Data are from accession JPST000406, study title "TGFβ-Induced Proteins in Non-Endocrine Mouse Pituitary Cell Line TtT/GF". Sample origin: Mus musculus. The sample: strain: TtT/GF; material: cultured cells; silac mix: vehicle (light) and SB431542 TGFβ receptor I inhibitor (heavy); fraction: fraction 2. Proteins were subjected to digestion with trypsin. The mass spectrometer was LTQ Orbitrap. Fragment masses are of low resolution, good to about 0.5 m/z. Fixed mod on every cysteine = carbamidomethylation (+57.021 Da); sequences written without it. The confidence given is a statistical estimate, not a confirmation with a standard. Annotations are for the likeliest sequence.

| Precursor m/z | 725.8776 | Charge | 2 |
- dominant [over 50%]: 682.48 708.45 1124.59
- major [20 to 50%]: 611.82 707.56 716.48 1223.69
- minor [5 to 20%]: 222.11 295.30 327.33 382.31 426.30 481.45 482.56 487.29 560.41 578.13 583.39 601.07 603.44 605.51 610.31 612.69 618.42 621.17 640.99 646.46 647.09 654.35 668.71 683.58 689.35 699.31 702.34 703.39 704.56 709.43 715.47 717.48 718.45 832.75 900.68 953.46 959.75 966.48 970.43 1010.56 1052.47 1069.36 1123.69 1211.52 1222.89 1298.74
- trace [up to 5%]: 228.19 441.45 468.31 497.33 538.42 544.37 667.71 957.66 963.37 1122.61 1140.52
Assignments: 382.31 (y4); 481.45 (y5 +V); 1010.56 (y10); 1124.59 (y11 +N); 1223.69 (y12 +V); 228.19 (b2 +NL); 327.33 (b3 +V); 441.45 (b4 +N); 970.43 (b9); 1140.52 (b11 +VA); 1211.52 (b12 +A); 1298.74 (b13 +S); 222.11 (y2-18); 603.44 (y12-18^2); 538.42 (b5-18); 654.35 (b6-17); 953.46 (b9-17); 1052.47 (b10-17); 1122.61 (b11-18); 716.48 (parent-18^2)
Top candidate: NLVNDDDAIVAASK(+6.02) [99%]
Modifications: a heavy SILAC label on K14 | Theoretical neutral mass: 1449.7407 Da | Bond coverage: 8 of 13 | Organism: Mus musculus | Observed mass: 1449.741 Da | Order not fixed by the main ion series: N1-L2, D5-I9